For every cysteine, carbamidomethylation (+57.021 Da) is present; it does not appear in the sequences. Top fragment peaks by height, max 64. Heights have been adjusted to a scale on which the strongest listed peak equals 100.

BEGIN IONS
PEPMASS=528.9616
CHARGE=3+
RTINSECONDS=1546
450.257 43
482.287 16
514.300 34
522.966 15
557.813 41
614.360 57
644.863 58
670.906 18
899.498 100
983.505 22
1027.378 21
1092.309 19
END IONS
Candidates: {"EDLLSKPEQIREK": "90%"}
PTMs: none
Monoisotopic mass: 1583.8519 Da
Precursor error: +7.0 ppm
Intensity explained: 66%
Backbone bonds with an ion: 5 of 12
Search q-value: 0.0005
Order taken from the database: E1-D2, P7-K13
Peak identities: {"899.498": "y7", "450.257": "y7++", "514.300": "y8++", "557.813": "y9++", "614.360": "y10++", "670.906": "y11++"}

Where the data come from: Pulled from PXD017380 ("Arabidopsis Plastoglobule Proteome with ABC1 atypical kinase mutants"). Organism: Arabidopsis thaliana. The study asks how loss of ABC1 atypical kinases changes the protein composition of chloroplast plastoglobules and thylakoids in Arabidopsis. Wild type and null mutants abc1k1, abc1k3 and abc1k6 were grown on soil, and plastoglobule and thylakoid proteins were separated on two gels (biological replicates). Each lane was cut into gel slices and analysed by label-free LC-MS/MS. Recorded for this sample: strain: Col-0; time: 2.5 weeks growth; medium: soil, 16 hour photoperiod. Cleaved with trypsin. The mass spectrometer used for acquisition was Q Exactive.